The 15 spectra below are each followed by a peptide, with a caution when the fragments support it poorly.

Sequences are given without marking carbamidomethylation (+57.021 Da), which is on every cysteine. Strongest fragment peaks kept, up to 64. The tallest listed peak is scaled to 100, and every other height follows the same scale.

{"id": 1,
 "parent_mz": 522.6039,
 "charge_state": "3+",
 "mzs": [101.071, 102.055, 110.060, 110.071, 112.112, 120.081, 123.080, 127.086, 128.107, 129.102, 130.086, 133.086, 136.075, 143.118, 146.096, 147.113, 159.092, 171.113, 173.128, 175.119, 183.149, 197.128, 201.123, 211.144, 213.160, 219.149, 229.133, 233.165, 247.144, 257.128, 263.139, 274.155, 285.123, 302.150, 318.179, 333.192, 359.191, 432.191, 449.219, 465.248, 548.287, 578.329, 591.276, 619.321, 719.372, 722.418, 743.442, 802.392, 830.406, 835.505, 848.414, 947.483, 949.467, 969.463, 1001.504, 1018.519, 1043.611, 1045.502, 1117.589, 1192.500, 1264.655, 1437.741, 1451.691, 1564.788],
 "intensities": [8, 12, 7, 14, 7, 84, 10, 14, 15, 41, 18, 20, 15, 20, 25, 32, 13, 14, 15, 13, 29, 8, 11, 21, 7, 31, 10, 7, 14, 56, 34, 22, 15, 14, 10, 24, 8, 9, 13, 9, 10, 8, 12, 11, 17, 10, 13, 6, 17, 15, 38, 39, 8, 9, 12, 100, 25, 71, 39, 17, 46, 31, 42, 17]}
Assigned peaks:
y1	147.113
y2	333.192
y4	591.276
y5	719.372
y6	848.414
y7	947.483
y8	1018.519
y9	1117.589
y10	1264.655
b2	302.150
b3	449.219
b4	548.287
b5	619.321
y1-H2O	129.102
y1-NH3	130.086
b2-NH3	285.123
b3-NH3	432.191
b7-NH3	830.406
a1	127.086
a2	274.155
int(VA-CO)	143.118
int(VA)	171.113
int(FV-CO)	219.149
int(FV)	247.144
int(FVA)	318.179
int(FFVA)	465.248
immonium Q	101.071
immonium E	102.055
immonium F	120.081
immonium W	159.092
Assignment: (+26)-QFFVAVEKEEWK
Chance of being right: 80%
Competing matches: something else, probability 20%

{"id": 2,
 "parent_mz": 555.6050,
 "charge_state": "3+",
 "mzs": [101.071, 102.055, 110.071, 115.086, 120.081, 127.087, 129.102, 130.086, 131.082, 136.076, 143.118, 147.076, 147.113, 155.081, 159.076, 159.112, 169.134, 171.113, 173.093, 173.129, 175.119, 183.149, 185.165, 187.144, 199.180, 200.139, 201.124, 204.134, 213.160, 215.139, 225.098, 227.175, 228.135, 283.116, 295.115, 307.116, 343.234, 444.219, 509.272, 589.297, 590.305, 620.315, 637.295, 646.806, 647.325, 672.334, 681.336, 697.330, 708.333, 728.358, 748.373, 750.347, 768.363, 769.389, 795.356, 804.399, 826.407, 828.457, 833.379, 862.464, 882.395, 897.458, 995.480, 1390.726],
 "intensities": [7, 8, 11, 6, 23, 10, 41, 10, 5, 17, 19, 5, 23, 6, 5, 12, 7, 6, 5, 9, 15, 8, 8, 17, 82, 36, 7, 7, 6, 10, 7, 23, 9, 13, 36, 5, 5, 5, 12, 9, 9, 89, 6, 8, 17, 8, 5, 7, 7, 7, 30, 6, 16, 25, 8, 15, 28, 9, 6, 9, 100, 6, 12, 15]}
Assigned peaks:
y1	147.113
y5	509.272
y6	672.334
y7	769.389
y8	826.407
y9	897.458
b2	201.124
b7	697.330
b8	768.363
y1-H2O	129.102
y1-NH3	130.086
b8-H2O	750.347
a2	173.129
immonium H	110.071
immonium F	120.081
immonium Y	136.076
Assignment: VTHASSNAAGPYSGAFK
Chance of being right: 99%
Competing matches: none found
Modified residues: none | Peptide ends: one end was not made by the enzyme

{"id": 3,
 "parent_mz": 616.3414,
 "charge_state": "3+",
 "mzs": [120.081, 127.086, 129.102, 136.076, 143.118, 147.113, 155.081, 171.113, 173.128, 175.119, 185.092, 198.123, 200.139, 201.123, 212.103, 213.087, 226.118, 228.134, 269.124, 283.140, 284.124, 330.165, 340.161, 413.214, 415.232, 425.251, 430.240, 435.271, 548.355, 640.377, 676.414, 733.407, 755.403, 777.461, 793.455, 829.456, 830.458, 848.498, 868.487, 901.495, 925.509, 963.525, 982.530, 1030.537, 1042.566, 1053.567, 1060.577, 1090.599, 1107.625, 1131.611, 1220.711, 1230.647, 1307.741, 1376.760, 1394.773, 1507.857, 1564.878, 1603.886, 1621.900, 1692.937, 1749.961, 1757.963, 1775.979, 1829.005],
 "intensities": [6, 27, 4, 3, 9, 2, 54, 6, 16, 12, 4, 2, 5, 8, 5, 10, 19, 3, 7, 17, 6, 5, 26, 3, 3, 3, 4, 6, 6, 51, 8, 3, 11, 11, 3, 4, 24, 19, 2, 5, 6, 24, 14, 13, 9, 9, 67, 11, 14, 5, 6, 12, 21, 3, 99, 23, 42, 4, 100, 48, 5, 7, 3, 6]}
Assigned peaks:
y1	175.119
y4	430.240
y6	640.377
y7	755.403
y10	1107.625
y11	1220.711
y12	1307.741
y13	1394.773
y14	1507.857
y15	1564.878
y16	1621.900
y17	1692.937
y18	1749.961
b2	155.081
b3	226.118
b4	283.140
b5	340.161
y4-NH3	413.214
y10-NH3	1090.599
y13-H2O	1376.760
y16-H2O	1603.886
a2	127.086
a3	198.123
int(GI-CO)	143.118
int(GI)	171.113
int(IS-CO)	173.128
int(PS)	185.092
int(IS)	201.123
int(DP)	213.087
int(GGI)	228.134
Assignment: (+26)-AGAGGISSLPVRDPLPSAR
Chance of being right: 90%
Competing matches: none found
Modified residues: an acetaldehyde adduct on the N-terminus

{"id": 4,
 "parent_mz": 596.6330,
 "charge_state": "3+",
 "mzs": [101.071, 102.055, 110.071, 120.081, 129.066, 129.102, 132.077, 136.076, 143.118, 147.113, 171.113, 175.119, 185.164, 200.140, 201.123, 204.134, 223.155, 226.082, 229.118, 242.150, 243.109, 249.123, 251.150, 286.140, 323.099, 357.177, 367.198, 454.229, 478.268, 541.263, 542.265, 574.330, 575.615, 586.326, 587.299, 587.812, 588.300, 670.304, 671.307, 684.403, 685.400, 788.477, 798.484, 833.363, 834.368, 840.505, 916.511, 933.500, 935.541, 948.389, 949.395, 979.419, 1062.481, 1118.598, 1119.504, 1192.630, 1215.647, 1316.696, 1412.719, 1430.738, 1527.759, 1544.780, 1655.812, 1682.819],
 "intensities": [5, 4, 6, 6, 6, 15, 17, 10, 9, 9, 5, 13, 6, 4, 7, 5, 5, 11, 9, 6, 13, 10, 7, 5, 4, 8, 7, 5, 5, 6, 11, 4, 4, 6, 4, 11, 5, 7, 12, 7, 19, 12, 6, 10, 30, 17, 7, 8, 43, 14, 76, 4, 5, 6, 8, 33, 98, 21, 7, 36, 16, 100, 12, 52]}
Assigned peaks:
y1	175.119
y6	684.403
y7	840.505
y8^2	478.268
y9	1118.598
y10	1215.647
y11	1316.696
y12	1430.738
y13	1544.780
b2	243.109
y12-H2O	1412.719
y13-NH3	1527.759
y14-NH3	1655.812
b2-NH3	226.082
immonium Q	101.071
immonium Y	136.076
y6 iso1	685.400
Assignment: NQNNTPYDRPPTTLR with an M+1 precursor
Chance of being right: 99%
Competing matches: none found
Modified residues: none

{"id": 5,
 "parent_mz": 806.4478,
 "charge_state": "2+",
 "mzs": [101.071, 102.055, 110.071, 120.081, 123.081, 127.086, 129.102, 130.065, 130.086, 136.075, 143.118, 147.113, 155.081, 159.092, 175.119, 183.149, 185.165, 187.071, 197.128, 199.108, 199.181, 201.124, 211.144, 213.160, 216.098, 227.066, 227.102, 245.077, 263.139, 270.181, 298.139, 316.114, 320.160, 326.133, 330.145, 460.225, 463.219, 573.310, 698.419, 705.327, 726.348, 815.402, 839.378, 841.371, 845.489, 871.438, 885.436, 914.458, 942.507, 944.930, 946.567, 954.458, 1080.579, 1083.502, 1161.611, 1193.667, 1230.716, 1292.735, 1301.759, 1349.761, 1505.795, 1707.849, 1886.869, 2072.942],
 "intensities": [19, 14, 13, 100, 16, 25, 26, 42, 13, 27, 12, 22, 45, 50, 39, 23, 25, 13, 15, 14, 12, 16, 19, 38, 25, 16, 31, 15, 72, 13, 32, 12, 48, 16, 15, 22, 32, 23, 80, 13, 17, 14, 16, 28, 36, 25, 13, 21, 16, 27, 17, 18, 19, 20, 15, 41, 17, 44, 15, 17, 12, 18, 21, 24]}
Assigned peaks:
y2	263.139
y3	320.160
b11	1080.579
b12	1193.667
b13	1292.735
b14	1349.761
a2	129.102
int(VGL)	270.181
immonium E	102.055
immonium H	110.071
immonium F	120.081
Assignment: GVEVGLAHGFLLVGPF
Chance of being right: 25%
Competing matches: GVEVGLAHGFLIVGPF, probability 25%; something else, probability 50%
The I/L forms fit the peaks equally well.

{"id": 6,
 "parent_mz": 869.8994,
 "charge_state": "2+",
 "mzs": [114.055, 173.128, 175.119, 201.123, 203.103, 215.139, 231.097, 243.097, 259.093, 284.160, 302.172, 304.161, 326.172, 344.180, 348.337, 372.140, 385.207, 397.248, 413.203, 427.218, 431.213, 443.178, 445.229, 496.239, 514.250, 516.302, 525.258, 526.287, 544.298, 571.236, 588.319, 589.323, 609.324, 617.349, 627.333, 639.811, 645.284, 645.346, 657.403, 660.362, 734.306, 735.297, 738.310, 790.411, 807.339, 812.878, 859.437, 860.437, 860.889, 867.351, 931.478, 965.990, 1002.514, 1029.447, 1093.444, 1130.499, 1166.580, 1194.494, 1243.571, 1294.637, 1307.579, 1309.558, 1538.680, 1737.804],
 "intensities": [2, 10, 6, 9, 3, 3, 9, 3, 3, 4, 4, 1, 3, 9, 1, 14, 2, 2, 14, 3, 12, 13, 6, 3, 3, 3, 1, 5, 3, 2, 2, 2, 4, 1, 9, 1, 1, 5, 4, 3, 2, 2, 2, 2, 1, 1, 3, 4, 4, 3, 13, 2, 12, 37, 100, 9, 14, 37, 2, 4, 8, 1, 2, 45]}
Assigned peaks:
y1	175.119
y2	304.161
y6	738.310
y7	867.351
y9	1093.444
y10	1194.494
y11	1307.579
b2	201.123
b3	302.172
b4	431.213
b5	544.298
b6	645.346
y9-CH4SO	1029.447
y10-CH4SO	1130.499
y11-H2O^2	645.284
b3-H2O	284.160
b4-H2O	413.203
b5-H2O	526.287
b6-H2O	627.333
a2	173.128
a5	516.302
a6	617.349
prec-NH3^2	860.889
int(TE-CO)	203.103
int(IT)	215.139
int(TE)	231.097
int(EE)	259.093
int(ITE-H2O)	326.172
int(ITE)	344.180
int(TELT)	445.229
Assignment: SITELTPEEM(ox)ASEER with an M+1 precursor
Chance of being right: 99%
Competing matches: none found
Modified residues: oxidation on M10

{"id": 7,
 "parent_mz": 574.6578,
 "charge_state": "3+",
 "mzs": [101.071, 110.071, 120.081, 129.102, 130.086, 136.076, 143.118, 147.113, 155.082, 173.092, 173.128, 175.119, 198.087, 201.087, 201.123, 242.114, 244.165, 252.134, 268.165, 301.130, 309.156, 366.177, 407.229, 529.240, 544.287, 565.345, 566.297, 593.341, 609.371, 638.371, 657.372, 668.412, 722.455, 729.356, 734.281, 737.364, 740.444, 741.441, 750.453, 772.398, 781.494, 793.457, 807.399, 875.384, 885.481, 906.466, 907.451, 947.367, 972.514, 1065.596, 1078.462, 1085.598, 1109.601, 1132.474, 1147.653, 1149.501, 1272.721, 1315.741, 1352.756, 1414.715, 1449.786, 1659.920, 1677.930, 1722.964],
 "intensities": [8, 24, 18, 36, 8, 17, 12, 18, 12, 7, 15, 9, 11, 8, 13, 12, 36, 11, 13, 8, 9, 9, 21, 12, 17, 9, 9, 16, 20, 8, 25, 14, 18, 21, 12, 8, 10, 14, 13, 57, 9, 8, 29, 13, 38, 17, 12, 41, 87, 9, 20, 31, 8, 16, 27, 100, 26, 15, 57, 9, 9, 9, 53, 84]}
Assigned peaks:
y1	147.113
y2	244.165
y3	407.229
y4	544.287
y5	657.372
y6	772.398
y7	885.481
y8	972.514
y9	1085.598
y12	1352.756
b2	242.114
b7	750.453
b10	1065.596
b12	1315.741
y1-H2O	129.102
y1-NH3	130.086
a7	722.455
int(PGI)	268.165
int(DIH)	366.177
int(DIHY)	529.240
immonium H	110.071
immonium Y	136.076
Assignment: (+26)-TNKPGILSLDIHYPK
Chance of being right: 85%
Competing matches: something else, probability 15%
Modified residues: an acetaldehyde adduct on the N-terminus

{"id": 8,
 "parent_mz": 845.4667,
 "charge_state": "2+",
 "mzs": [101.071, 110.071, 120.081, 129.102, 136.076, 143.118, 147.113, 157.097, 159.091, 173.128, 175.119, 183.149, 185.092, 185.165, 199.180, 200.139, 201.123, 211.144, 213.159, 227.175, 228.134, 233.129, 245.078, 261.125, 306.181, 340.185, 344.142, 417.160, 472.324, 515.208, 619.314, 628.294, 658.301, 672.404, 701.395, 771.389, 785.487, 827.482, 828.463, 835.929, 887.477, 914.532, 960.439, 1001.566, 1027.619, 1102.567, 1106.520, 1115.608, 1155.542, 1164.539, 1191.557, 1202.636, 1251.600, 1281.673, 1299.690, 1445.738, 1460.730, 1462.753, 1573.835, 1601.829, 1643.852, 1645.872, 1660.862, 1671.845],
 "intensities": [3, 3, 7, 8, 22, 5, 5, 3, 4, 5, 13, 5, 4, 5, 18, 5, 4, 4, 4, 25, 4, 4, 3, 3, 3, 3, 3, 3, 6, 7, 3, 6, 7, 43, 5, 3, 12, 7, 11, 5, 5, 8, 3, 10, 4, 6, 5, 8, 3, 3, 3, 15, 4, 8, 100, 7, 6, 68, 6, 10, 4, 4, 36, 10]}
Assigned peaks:
y1	175.119
y6	672.404
y7	785.487
y8	914.532
y9	1001.566
y10	1115.608
y11	1202.636
y12	1299.690
y13	1462.753
b2	227.175
y12-H2O	1281.673
y13-NH3	1445.738
a2	199.180
int(PS-CO)	157.097
int(LS-CO)	173.128
int(IP-CO)	183.149
int(PS)	185.092
int(LS)	201.123
int(IP)	211.144
int(YP-CO)	233.129
int(YP)	261.125
int(EIP)	340.185
int(PSNSE)	515.208
int(PSNSEI)	628.294
immonium Y	136.076
Assignment: IIYPSNSEIPLSSLR with an M+1 precursor
Chance of being right: 99%
Competing matches: none found
Modified residues: none

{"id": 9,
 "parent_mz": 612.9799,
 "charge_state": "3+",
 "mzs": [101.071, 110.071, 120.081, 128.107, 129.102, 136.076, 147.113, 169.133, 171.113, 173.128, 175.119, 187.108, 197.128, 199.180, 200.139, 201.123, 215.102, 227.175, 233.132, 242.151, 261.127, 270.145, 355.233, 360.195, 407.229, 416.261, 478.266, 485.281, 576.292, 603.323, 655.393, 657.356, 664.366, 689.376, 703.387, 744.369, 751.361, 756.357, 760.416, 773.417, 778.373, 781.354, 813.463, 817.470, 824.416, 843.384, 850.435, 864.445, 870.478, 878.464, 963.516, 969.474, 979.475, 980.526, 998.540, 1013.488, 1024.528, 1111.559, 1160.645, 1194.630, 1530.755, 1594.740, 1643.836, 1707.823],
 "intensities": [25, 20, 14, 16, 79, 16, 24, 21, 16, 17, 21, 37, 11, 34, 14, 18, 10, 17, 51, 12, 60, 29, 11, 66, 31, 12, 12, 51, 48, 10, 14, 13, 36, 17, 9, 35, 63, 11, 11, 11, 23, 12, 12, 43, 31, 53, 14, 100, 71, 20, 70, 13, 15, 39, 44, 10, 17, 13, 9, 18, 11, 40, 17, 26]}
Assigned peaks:
y1	147.113
y7	850.435
y8	979.475
y13	1594.740
y14	1707.823
b6	744.369
y1-H2O	129.102
y14-CH4SO	1643.836
b8-NH3	969.474
immonium Q	101.071
immonium H	110.071
immonium Y	136.076
Assignment: KLYSDHLESLQVM(ox)EK with an M+1 precursor
Chance of being right: 75%
Competing matches: something else, probability 25%

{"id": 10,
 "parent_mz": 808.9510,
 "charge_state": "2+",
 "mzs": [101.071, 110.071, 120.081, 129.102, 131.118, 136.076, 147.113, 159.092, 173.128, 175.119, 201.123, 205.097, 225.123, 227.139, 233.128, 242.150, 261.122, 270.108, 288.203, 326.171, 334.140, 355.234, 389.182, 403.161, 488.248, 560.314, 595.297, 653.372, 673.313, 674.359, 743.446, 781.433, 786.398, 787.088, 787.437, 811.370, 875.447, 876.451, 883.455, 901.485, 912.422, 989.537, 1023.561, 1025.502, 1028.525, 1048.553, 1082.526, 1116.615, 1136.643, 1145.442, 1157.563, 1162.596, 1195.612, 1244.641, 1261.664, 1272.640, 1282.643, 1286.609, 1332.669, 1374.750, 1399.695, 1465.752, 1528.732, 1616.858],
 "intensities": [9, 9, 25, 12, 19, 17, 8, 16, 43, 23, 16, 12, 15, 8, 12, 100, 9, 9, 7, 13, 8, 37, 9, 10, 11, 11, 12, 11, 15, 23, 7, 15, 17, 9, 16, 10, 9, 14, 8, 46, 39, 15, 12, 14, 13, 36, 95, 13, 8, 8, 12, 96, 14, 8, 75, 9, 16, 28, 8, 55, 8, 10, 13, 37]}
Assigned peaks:
y1	175.119
y5	560.314
y6	674.359
y7	787.437
y8	901.485
y9	1048.553
y10	1162.596
y11	1261.664
y12	1374.750
b2	242.150
b3	355.234
y11-NH3	1244.641
b2-NH3	225.123
int(SL-CO)	173.128
int(SL)	201.123
immonium Q	101.071
immonium F	120.081
Assignment: LQIVNFNLNGSLQR with an M+1 precursor
Chance of being right: 99%
Competing matches: none found
Modified residues: none

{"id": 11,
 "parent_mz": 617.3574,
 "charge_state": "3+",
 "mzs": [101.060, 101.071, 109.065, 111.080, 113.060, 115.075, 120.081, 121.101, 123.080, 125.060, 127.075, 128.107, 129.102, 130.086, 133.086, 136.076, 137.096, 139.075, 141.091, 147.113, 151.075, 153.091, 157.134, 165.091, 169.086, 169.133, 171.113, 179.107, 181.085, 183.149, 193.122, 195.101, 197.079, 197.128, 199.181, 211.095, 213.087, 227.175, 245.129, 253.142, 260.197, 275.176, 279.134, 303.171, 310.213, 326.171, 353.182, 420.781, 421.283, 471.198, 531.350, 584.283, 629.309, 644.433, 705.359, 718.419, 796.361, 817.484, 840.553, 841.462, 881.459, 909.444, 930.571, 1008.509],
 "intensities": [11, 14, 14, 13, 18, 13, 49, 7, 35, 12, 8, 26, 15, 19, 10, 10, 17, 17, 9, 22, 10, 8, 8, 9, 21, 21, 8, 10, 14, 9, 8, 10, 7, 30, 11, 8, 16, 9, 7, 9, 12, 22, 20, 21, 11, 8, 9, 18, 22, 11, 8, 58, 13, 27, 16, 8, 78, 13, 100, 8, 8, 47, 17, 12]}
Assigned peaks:
y1	147.113
y2	260.197
y5	531.350
y6	644.433
y8	840.553
y8^2	420.781
b4	471.198
b5	584.283
b7	796.361
b8	909.444
b9	1008.509
y1-H2O	129.102
y1-NH3	130.086
int(VP-CO)	169.133
int(VP)	197.128
int(LI-CO)	199.181
int(PD)	213.087
int(LI)	227.175
int(IVP)	310.213
int(IPD)	326.171
immonium F	120.081
y8^2 iso1	421.283
Assignment: HGEFIPDIVPVLISALK with an M+2 precursor
Chance of being right: 90%
Competing matches: none found
Modified residues: none

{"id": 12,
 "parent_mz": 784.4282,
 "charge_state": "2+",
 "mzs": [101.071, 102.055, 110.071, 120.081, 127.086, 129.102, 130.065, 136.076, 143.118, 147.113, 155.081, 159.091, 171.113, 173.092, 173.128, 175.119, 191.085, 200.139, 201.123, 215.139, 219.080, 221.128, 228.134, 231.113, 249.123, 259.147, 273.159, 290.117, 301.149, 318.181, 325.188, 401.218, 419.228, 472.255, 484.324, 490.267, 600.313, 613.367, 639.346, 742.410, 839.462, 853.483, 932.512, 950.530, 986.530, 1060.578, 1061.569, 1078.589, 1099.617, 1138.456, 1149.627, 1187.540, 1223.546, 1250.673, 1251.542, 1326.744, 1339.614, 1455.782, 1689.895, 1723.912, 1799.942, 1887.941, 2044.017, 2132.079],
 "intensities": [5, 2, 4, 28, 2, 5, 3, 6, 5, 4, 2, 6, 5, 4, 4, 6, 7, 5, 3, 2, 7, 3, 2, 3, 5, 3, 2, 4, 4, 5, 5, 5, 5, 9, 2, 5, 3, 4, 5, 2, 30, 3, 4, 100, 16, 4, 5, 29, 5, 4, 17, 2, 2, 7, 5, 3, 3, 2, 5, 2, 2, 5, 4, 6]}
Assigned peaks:
y1	175.119
y5	639.346
y7	853.483
y8	950.530
y9	1078.589
y10	1149.627
y11	1250.673
b2	171.113
b3	318.181
b4	419.228
b5	490.267
y8-H2O	932.512
y9-H2O	1060.578
y9-NH3	1061.569
b4-H2O	401.218
b5-H2O	472.255
b6-H2O	600.313
a2	143.118
int(TA-H2O)	155.081
int(TA)	173.092
int(LS-CO)	173.128
int(LS)	201.123
int(TL)	215.139
int(FT-CO)	221.128
int(FT-H2O)	231.113
int(FT)	249.123
int(TAQ)	301.149
immonium Q	101.071
immonium F	120.081
immonium Y	136.076
Assignment: GLFTAQPTLSTLYR
Chance of being right: 99%
Competing matches: none found
Modified residues: none

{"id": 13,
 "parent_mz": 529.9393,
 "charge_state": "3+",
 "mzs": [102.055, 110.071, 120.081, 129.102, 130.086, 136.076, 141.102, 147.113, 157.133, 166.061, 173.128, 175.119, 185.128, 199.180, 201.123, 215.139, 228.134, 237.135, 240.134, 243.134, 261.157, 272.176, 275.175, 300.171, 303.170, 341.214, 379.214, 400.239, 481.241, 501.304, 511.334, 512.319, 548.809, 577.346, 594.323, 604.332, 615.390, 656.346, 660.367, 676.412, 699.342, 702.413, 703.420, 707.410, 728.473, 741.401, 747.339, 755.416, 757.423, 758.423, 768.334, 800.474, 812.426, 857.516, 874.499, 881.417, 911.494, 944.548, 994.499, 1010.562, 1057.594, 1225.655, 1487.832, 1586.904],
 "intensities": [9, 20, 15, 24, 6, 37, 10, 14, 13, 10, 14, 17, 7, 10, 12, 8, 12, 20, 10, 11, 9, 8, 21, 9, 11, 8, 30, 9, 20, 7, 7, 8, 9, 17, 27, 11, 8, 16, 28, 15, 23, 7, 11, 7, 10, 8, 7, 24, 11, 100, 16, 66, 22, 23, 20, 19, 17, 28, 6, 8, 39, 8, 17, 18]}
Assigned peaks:
y1	147.113
y2	261.157
y4	481.241
y5	594.323
y6	707.410
b7	768.334
b8	881.417
b9	994.499
y1-H2O	129.102
y1-NH3	130.086
immonium E	102.055
immonium H	110.071
immonium Y	136.076
Assignment: M(ox)GLHPSEIIIGYNK
Chance of being right: 60%
Competing matches: MGLHP(ox)SEIIIGYNK, probability 10%; something else, probability 30%
Too few site-determining ions to place the modification firmly.

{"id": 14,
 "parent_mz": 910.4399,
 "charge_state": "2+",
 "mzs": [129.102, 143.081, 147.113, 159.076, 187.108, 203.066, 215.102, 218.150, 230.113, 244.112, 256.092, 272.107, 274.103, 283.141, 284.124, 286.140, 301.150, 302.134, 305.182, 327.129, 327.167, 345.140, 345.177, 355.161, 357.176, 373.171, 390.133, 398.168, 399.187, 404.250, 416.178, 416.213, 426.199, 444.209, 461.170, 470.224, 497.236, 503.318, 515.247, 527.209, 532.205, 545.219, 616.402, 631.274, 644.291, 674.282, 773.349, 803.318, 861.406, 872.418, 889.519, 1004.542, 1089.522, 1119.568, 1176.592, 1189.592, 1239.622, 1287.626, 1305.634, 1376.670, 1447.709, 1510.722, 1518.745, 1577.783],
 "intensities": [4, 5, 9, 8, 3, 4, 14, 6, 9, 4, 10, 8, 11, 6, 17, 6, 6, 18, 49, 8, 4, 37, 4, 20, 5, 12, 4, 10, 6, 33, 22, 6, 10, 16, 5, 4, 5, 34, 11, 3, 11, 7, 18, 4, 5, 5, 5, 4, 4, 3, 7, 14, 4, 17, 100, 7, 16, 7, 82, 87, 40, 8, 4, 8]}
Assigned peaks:
y1	147.113
y2	218.150
y3	305.182
y4	404.250
y5	503.318
y6	616.402
y8	889.519
y9	1004.542
y10	1119.568
y11	1176.592
y12	1305.634
y13	1376.670
y14	1447.709
y15	1518.745
b2	215.102
b3	302.134
b4	373.171
b5	444.209
b6	515.247
b7	644.291
y1-H2O	129.102
y12-H2O	1287.626
b3-H2O	284.124
b4-H2O	355.161
b5-H2O	426.199
b6-H2O	497.236
a2	187.108
a4	345.177
a5	416.213
int(AA)	143.081
int(SA)	159.076
int(DS)	203.066
int(SAA)	230.113
int(DSA-H2O)	256.092
int(DSA)	274.103
int(SAAA)	301.150
int(DSAA)	345.140
Assignment: VDSAAAEGDDCIIVVSAK
Chance of being right: 75%
Competing matches: something else, probability 25%

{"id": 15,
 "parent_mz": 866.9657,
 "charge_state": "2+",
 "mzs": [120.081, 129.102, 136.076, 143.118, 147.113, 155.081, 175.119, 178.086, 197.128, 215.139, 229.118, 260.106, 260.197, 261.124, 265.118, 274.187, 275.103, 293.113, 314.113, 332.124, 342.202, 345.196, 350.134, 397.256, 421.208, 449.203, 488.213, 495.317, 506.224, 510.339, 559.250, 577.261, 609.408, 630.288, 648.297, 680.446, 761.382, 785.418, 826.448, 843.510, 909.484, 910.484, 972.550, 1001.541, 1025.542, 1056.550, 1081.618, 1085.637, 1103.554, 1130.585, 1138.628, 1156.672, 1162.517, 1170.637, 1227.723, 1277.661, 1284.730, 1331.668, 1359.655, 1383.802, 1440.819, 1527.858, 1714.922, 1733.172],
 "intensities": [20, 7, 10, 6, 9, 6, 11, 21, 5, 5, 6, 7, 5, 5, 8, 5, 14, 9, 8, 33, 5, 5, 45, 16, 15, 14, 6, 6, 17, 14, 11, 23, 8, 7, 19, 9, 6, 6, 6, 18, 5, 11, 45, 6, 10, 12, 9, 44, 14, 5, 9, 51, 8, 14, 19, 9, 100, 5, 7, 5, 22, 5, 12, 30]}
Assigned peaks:
y1	147.113
y2	260.197
y3	397.256
y4	510.339
y5	609.408
y6	680.446
y7	843.510
y8	972.550
y9	1085.637
y10	1156.672
y12	1284.730
y13	1383.802
y14	1440.819
y15	1527.858
b2	293.113
b3	350.134
b4	449.203
b5	506.224
b6	577.261
b7	648.297
b8	761.382
y1-H2O	129.102
b2-H2O	275.103
b3-H2O	332.124
b5-H2O	488.213
b6-H2O	559.250
b7-H2O	630.288
a1	178.086
a2	265.118
a4	421.208
immonium Y	136.076
Assignment: (ac)-YSGVGAAIEYAVLHLK
Chance of being right: 85%
Competing matches: something else, probability 15%
Modified residues: acetylation on the N-terminus

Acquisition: Organism: Nicotiana benthamiana. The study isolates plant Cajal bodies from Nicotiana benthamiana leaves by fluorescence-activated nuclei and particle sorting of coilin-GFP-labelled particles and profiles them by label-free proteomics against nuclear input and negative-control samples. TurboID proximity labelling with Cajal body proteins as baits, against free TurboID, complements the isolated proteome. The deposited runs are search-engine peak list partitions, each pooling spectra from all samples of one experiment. Protein digestion was performed with trypsin. Charge deconvolution was applied to those fragments whose charge was readable.